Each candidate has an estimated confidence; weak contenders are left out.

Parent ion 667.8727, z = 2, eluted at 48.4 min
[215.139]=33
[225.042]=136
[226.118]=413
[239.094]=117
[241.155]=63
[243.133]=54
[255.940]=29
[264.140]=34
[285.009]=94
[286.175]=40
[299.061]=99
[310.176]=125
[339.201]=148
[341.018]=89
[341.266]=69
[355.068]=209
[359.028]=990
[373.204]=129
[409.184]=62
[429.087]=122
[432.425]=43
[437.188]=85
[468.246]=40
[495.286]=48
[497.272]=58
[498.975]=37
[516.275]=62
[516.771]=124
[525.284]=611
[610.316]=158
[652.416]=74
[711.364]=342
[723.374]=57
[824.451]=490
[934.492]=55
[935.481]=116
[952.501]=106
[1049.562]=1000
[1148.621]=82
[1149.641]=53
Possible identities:
1. SVVPQLTGGSVYK, probability 99%
Precursor mass error: +5.0 ppm
Intensity explained: 60%
Bond coverage: 7 of 12
Protein match: Protein transport protein Sec24C (SEC24C, P53992)
Cleavage: one end was not made by the enzyme
What each peak is:
| m/z | ion |
|---|---|
| 215.139 | int LT |
| 226.118 | int PQ |
| 286.175 | b3 |
| 310.176 | y2 |
| 339.201 | int PQL |
| 468.246 | y9-NH3^2+ |
| 497.272 | int PQLTG |
| 516.275 | y10-H2O^2+ |
| 516.771 | y10-NH3^2+ |
| 525.284 | y10^2+ |
| 610.316 | y6 |
| 711.364 | y7 |
| 824.451 | y8 |
| 934.492 | y9-H2O |
| 935.481 | y9-NH3 |
| 952.501 | y9 |
| 1049.562 | y10 |
| 1148.621 | y11 |

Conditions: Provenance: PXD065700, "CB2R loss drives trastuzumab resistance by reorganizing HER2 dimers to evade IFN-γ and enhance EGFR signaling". The analysed material came from Homo sapiens. Experimental condition: strain: HEK293T; material: cells; genotype: HER2 and HA-CB2R overexpression. Digestion enzyme: trypsin. Spectra were recorded on Q Exactive using HCD fragmentation.